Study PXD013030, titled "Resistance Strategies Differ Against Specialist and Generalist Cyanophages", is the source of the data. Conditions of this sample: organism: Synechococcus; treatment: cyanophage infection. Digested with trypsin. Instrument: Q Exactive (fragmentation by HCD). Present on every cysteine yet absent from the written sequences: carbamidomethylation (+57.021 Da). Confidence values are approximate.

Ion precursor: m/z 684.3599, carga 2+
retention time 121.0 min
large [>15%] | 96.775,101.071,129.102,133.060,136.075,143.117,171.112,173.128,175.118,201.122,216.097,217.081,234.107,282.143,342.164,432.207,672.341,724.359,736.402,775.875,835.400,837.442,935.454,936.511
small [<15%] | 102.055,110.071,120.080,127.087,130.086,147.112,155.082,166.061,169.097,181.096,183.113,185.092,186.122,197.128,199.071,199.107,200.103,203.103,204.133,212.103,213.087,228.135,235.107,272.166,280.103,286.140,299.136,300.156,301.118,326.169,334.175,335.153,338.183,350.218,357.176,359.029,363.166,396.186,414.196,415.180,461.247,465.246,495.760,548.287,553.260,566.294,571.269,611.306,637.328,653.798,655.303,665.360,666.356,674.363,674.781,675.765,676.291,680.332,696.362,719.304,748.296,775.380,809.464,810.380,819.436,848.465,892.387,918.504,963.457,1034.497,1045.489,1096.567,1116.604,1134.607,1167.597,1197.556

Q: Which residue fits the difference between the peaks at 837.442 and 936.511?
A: They sit 99.069 apart, and that matches valine (V) (residue mass 99.068).

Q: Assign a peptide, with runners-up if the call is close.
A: TVATVDHIVPTTN, 99%

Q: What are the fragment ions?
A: 110.071 = imm. H; 133.060 = y_1; 143.117 = int(VA-CO); 171.112 = int(VA); 173.128 = a_2; 181.096 = int(PT-H2O); 183.113 = b_2-H2O; 185.092 = int(TT-H2O); 197.128 = int(VP); 199.107 = int(PT); 201.122 = b_2; 203.103 = int(TT); 216.097 = y_2-H2O; 217.081 = y_2-NH3; 234.107 = y_2; 282.143 = int(PTT-H2O); 300.156 = int(PTT); 335.153 = y_3; 350.218 = int(HIV); 414.196 = y_4-H2O; 415.180 = y_4-NH3; 432.207 = y_4; 465.246 = int(VDHI); 696.362 = a_7; 724.359 = b_7; 819.436 = b_8-H2O; 837.442 = b_8; 918.504 = b_9-H2O; 936.511 = b_9; 1096.567 = y_10; 1116.604 = b_11-H2O; 1134.607 = b_11; 1167.597 = y_11

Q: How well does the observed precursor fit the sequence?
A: Since the calculated m/z is 684.3619, the error works out to -2.9 ppm.

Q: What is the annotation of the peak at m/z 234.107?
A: The signal at m/z 234.107 corresponds to y_2, namely the last 2 residues (TN), charge 1+.